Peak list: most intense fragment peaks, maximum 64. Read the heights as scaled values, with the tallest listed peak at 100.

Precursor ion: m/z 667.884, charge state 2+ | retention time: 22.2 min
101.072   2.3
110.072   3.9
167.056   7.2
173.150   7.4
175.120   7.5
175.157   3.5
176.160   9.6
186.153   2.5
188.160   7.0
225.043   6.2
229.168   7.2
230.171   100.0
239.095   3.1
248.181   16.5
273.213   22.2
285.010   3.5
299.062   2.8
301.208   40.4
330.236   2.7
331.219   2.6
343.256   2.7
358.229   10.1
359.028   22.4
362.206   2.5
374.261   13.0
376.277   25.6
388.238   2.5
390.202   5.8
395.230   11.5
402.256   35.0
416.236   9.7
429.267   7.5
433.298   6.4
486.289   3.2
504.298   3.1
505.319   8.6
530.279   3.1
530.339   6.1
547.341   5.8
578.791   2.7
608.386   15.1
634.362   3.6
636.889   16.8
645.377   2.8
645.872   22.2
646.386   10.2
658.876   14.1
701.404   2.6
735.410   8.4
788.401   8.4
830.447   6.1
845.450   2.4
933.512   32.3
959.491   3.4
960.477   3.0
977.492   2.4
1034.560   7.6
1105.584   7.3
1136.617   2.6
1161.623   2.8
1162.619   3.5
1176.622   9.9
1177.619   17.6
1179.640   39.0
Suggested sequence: (tmt)-ATPTTEEK(tmt)
Assignment confidence: very strong
Other contenders: n/a
Elemental formula: C52[13C]8H101N11[15N]2O20
Neutral mass: 1333.753 Da
Ions assigned: y1 376.277; y2 505.319; y3 634.362; y4 735.410; y6 933.512; y7 1034.560; b1 301.208; b2 402.256; b5 701.404; b6 830.447; b7 959.491; a1 273.213; a2 374.261; p-H2O^2+ 658.876; tag ion 230.171

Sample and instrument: Enzyme used for proteolysis: trypsin. Precursors were fragmented using HCD; instrument: Q Exactive.